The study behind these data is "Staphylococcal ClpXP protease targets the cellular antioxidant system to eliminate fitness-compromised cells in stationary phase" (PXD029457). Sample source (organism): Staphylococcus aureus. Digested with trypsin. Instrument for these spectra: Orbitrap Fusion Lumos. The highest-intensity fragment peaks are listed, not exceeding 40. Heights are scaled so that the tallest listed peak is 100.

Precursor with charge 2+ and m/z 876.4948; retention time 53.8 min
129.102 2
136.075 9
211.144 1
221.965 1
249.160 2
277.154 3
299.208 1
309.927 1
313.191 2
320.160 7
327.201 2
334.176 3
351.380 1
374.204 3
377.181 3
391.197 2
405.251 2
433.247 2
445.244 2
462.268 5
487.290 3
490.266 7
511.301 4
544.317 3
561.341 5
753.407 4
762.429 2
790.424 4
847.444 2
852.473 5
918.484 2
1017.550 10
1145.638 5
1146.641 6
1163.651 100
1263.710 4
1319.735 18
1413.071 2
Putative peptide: GVYLGVPTLVNQHGAVK [0.90]
Calculated mass: 1750.9730 Da; Explained intensity: 76%; Cleavages seen: 7 of 16; Protein's organism: Staphylococcus aureus; Observed mass: 1750.975 Da; Stretches of unproven order: G1-Y3, P7-L9, N11-Q12, H13-K17
Annotation:
mz,ion
511.301,y5
753.407,y7
852.473,y8
1163.651,y11
1319.735,y13
320.160,b3
433.247,b4
490.266,b5
299.208,y3-H2O
1145.638,y11-H2O
1146.641,y11-NH3
129.102,a2
405.251,a4
249.160,int YL-CO
277.154,int YL
327.201,int LVN
334.176,int YLG
136.075,Imm-Y